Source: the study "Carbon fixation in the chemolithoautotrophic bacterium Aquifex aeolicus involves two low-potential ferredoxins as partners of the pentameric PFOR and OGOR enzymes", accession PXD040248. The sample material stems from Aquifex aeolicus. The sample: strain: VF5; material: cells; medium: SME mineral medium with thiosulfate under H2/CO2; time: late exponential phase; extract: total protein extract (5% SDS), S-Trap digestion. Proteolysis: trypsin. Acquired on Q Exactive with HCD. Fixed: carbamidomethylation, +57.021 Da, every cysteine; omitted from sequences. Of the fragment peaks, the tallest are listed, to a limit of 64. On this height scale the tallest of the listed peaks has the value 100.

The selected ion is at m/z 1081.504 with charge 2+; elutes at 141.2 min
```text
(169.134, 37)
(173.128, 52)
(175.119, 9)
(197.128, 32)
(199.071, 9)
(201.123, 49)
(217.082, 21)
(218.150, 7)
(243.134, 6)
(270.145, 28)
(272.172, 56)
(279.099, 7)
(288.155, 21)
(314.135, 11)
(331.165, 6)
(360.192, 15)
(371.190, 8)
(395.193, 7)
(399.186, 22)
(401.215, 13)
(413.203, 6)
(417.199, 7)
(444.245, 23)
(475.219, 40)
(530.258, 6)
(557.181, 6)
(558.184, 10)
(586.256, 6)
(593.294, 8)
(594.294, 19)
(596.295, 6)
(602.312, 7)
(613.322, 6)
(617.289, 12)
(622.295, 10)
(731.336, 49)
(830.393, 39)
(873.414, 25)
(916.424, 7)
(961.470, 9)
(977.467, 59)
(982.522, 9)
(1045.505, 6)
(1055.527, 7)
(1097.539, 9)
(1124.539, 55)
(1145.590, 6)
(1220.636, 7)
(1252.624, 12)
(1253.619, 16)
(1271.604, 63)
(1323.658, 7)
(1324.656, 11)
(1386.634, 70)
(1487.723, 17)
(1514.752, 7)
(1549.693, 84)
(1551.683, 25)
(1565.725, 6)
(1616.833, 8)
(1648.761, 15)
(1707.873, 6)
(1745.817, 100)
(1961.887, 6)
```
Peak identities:
- 175.119: y_1
- 272.172: y_2
- 401.215: y_3
- 530.258: y_4
- 617.289: y_5
- 731.336: y_6
- 830.393: y_7
- 977.467: y_8
- 1124.539: y_9
- 1271.604: y_10
- 1386.634: y_11
- 1549.693: y_12
- 1648.761: y_13
- 1745.817: y_14
- 873.414: y_14++
- 1961.887: y_16
- 201.123: b_2
- 288.155: b_3
- 417.199: b_4
- 613.322: b_6
- 270.145: b_3-H2O
- 399.186: b_4-H2O
- 173.128: a_2
- 169.134: PV-CO internal
- 197.128: PV internal
- 199.071: SE-H2O internal
- 217.082: SE internal
- 279.099: YD internal
- 314.135: SEP internal
- 360.192: PVY internal
- 413.203: SEPV internal
- 475.219: PVYD internal
Shortlist:
* SLSEPVYDFFFVNSEEPR, 0.99
Modifications: none | Molecular formula: C100H140N22O32 | Intensity explained: 77% | Bond coverage: 16 of 17 | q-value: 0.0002 | Protein: Methyltransferase regulatory domain-containing protein (aq_1085, O67177) | Residues: 294-311 | Species: Aquifex aeolicus | Precursor neutral mass: 2160.993 Da | Peptide ends: one end was not made by the enzyme | Order taken from the database: S1-L2